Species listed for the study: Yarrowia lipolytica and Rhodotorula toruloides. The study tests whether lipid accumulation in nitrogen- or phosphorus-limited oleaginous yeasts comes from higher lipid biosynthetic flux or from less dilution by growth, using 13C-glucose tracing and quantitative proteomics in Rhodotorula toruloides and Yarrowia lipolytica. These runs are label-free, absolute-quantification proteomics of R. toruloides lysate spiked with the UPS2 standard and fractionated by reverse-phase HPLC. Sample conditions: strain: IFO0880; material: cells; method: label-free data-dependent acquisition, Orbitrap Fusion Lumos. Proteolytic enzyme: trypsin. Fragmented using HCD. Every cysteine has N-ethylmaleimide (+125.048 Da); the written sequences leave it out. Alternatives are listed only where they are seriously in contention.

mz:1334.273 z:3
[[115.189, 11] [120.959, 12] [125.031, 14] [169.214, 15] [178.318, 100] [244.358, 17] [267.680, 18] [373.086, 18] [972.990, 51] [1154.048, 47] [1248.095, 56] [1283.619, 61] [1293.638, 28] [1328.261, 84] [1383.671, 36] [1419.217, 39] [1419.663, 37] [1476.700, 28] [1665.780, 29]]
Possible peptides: {"QGWWNDDFDASIASTSSSTPAEEPKPEEAGPAAVEPAR": "60%", "none of these": "40%"}
Precursor neutral mass: 3999.797 Da
Interpreted peaks: 972.990 [y19++], 1154.048 [y23++], 1248.095 [y25++], 1283.619 [y26++], 1293.638 [y13+], 1328.261 [prec-H2O+++], 1383.671 [y28++], 1419.217 [y29++], 1476.700 [y30++]